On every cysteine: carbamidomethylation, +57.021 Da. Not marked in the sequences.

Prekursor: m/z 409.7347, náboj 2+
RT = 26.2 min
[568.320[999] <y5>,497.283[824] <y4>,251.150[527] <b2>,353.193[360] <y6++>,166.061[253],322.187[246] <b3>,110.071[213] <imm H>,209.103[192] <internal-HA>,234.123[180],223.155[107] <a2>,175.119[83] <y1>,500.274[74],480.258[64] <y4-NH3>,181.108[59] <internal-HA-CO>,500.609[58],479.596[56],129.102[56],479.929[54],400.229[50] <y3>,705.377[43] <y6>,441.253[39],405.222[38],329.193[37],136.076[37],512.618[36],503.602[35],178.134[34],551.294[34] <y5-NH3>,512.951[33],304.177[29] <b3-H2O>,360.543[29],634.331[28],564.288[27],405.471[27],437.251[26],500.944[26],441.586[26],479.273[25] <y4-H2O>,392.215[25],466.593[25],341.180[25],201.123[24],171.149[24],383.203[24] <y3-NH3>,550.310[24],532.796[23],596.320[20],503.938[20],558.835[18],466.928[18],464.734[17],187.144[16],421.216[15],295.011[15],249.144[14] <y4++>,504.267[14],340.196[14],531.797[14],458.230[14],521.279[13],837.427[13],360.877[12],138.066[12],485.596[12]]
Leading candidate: IHAPPQR
ID confidence: 0.99
Alternatives: none in contention
Theoretical neutral mass: 817.4559 Da
Cleavages seen: 5 of 6
Organism: Homo sapiens
Order taken from the database: P5-Q6

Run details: Sample source (organism): Homo sapiens. How were the ions fragmented? By HCD.